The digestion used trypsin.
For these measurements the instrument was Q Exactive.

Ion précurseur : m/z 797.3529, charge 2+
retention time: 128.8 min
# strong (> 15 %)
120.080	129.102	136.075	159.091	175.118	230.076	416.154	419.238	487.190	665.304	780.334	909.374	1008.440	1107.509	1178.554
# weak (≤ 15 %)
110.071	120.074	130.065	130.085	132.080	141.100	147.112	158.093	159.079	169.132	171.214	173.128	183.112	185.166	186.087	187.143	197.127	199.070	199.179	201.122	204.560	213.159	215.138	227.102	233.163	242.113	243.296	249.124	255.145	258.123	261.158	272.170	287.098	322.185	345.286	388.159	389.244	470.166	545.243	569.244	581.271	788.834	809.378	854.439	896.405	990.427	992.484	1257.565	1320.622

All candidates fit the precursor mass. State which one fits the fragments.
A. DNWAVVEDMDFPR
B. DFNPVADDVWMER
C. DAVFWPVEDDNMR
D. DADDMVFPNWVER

Option A. Matching b and y ions: 12 for A, 1 for B, 1 for C and 1 for D.

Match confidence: secure
Labelled peaks: 120.080 -> imm F, 158.093 -> y1-NH3, 159.091 -> imm W, 175.118 -> y1, 230.076 -> b2, 255.145 -> y2-NH3, 258.123 -> internal WA, 272.170 -> y2, 388.159 -> a3, 416.154 -> b3, 419.238 -> y3, 470.166 -> b4-NH3, 487.190 -> b4, 665.304 -> y5, 780.334 -> y6, 788.834 -> prec-NH3^2+, 909.374 -> y7, 990.427 -> y8-H2O, 1008.440 -> y8, 1107.509 -> y9, 1178.554 -> y10